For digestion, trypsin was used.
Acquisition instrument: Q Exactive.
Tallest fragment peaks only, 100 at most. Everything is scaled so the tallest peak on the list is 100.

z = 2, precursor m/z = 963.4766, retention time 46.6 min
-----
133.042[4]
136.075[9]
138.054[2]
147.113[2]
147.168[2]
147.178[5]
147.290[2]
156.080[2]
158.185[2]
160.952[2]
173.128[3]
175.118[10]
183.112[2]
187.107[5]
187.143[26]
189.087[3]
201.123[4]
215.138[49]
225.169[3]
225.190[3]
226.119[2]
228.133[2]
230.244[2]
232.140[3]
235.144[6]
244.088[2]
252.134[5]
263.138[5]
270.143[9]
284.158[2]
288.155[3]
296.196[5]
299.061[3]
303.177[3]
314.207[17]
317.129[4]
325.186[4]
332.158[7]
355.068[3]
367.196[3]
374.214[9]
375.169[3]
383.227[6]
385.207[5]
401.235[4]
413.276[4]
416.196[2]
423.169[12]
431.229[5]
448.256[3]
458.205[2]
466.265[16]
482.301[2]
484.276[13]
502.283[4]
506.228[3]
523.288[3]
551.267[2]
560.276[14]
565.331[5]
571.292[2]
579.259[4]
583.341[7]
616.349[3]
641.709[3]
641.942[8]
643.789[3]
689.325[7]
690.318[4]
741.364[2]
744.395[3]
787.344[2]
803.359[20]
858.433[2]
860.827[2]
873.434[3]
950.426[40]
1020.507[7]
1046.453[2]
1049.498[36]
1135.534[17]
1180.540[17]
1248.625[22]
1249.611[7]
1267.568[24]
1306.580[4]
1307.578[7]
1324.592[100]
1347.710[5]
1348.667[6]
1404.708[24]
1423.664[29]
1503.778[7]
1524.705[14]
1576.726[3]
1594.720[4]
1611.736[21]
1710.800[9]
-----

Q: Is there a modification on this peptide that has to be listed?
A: Yes, namely carbamidomethylation on C3.

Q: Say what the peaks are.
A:
m/z 175.118: y1
m/z 744.395: y6
m/z 873.434: y7
m/z 1020.507: y8
m/z 1135.534: y9
m/z 1248.625: y10
m/z 1404.708: y12
m/z 1503.778: y13
m/z 263.138: b2
m/z 423.169: b3
m/z 579.259: b5
m/z 235.144: a2
m/z 551.267: a5
m/z 133.042: C(cam) immonium
m/z 136.075: Y immonium

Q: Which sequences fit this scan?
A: VYC[Carbamidomethyl]VGVLDFEQAQLER
Reliability: confident
Likely co-fragmented peptide: TLVSTVGSMVFNEGEAQR/2 at m/z 962.98, with b2 215.138, y2 303.177, b3 314.207, y3 374.214, b4 401.235, b5 502.283, y5 560.276, y7 803.359, y8 950.426, y9 1049.498, y10 1180.540, y11 1267.568, y12 1324.592, y13 1423.664, y14 1524.705, y15 1611.736, y16 1710.800